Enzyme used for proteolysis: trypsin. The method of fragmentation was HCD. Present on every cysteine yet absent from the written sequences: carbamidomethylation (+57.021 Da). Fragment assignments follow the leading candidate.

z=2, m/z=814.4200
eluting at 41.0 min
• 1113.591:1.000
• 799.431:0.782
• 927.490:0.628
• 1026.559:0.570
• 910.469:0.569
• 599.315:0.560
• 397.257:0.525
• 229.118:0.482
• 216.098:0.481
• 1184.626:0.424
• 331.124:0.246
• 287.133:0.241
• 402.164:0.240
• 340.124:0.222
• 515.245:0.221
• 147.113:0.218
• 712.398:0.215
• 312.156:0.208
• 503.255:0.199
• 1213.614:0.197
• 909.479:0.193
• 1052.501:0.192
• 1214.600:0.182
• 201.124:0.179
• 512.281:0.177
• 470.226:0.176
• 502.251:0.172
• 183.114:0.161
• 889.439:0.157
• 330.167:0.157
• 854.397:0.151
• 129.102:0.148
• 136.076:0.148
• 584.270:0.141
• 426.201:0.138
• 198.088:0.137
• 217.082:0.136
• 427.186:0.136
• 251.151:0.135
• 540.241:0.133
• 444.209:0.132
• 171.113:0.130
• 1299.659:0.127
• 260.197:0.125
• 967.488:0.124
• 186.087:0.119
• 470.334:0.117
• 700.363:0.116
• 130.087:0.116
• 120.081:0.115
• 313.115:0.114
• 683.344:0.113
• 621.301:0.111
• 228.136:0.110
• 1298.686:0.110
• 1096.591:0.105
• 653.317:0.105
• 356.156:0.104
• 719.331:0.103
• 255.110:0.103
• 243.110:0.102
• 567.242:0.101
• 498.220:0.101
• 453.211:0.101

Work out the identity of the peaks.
{"y1": 147.113, "y2": 260.197, "y3": 397.257, "y4": 512.281, "y5": 599.315, "y6": 712.398, "y7": 799.431, "y8": 927.490, "y9": 1026.559, "y10": 1113.591, "y11": 1184.626, "y13 2+": 700.363, "b2": 229.118, "b3": 330.167, "b4": 444.209, "b5": 515.245, "y1-H2O": 129.102, "y1-NH3": 130.087, "y8-H2O": 909.479, "y8-NH3": 910.469, "b3-H2O": 312.156, "b4-H2O": 426.201, "b4-NH3": 427.186, "b5-NH3": 498.220, "b6-H2O": 584.270, "a2": 201.124, "int(NA)": 186.087, "int(TN-H2O)": 198.088, "int(TN)": 216.098, "int(DT)": 217.082, "int(VQ)": 228.136, "int(HL)": 251.151, "int(TNA)": 287.133, "int(DTN-H2O)": 313.115, "int(DTN)": 331.124, "int(SDH)": 340.124, "int(DTNA)": 402.164, "int(ISDH)": 453.211}

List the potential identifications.
LDTNASVQSISDHLK
Probability correct: 0.99
Other contenders: none in contention

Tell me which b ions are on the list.
b2, b3, b4 and b5.

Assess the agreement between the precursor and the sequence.
m/z calculated: 814.4179. Resulting error: +2.5 ppm.